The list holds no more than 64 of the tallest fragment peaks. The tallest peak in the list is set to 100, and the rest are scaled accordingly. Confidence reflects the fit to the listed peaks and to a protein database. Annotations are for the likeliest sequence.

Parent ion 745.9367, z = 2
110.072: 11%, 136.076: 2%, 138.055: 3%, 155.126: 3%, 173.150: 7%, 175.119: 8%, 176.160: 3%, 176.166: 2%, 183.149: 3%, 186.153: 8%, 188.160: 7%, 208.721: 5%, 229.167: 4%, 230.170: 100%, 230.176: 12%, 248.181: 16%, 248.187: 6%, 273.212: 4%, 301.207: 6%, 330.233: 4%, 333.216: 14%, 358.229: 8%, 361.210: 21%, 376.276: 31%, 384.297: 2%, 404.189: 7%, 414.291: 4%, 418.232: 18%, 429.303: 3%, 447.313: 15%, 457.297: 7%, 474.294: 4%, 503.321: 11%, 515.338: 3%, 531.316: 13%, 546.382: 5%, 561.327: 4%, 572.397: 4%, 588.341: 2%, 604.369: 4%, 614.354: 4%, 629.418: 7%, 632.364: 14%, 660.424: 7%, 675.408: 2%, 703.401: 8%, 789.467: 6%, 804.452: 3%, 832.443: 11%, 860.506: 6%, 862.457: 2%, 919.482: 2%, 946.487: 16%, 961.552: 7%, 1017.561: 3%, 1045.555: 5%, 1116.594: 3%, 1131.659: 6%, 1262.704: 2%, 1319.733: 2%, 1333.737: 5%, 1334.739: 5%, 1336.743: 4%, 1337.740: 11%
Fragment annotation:
376.276,y(1)
572.397,y(3)
629.418,y(4)
361.210,b(1)
474.294,b(2)
561.327,b(3)
632.364,b(4)
862.457,b(6)
919.482,b(7)
614.354,b(4)-H2O
333.216,a(1)
604.369,a(4)
230.170,cleaved tag
Candidates:
1) [TMT6plex]-MISATEGPVK[TMT6plex] - 99%
Bonds covered: 7 of 9
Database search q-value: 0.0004
From protein: MTOR-associated protein MEAK7 (MEAK7, Q6P9B6)
Protein positions: 113-122
Species: Homo sapiens
Measured neutral mass: 1489.859 Da
Order not shown by the fragments: T5-E6, P8-V9

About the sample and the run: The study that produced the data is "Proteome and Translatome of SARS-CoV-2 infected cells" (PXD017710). The sample analysed here came from Homo sapiens. The digest was prepared with trypsin. Peptides were fragmented with HCD and the spectra were recorded on Q Exactive HF.